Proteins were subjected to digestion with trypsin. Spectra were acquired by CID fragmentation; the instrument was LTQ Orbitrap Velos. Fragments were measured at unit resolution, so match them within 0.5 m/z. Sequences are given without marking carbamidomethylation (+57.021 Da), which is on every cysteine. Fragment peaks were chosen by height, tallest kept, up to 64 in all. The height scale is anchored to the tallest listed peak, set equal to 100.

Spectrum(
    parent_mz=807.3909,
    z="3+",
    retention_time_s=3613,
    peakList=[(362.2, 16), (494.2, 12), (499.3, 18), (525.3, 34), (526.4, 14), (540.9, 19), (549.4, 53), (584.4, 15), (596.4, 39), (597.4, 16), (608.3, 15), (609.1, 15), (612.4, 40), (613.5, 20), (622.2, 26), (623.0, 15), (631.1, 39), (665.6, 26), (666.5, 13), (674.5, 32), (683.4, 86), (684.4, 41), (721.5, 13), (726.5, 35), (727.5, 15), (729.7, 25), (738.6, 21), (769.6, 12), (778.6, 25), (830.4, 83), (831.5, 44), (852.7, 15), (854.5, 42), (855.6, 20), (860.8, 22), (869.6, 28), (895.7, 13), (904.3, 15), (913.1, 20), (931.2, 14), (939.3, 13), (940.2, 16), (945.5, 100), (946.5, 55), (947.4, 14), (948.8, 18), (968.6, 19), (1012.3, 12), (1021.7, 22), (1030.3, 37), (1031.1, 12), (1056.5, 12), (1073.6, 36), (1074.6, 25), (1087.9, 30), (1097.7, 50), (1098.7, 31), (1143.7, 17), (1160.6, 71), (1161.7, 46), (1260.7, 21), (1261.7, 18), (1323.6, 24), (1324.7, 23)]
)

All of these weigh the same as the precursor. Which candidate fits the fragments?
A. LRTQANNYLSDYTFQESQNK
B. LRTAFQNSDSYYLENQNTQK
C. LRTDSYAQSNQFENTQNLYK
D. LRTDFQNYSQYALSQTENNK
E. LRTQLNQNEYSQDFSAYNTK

LRTQLNQNEYSQDFSAYNTK, option E. b and y ion matches: 4 for A, 3 for B, 1 for C, 2 for D and 24 for E.

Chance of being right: 99%
Peaks accounted for: {"y3": 362.2, "b4": 499.3, "y4": 525.3, "y4 isotope": 526.4, "b9++": 549.4, "a5": 584.4, "y5": 596.4, "y5 isotope": 597.4, "b5": 612.4, "b5 isotope": 613.5, "b10++": 631.1, "b11-H2O++": 665.6, "b11++": 674.5, "y6": 683.4, "y6 isotope": 684.4, "b6": 726.5, "b6 isotope": 727.5, "b12-H2O++": 729.7, "b12++": 738.6, "y7": 830.4, "y7 isotope": 831.5, "b7": 854.5, "b7 isotope": 855.6, "b14++": 869.6, "b15++": 913.1, "y8": 945.5, "y8 isotope": 946.5, "b16++": 948.8, "b8": 968.6, "b17++": 1030.3, "y9-NH3": 1056.5, "y9": 1073.6, "y9 isotope": 1074.6, "b9": 1097.7, "b9 isotope": 1098.7, "y10": 1160.6, "y10 isotope": 1161.7, "b10": 1260.7, "b10 isotope": 1261.7, "y11": 1323.6, "y11 isotope": 1324.7}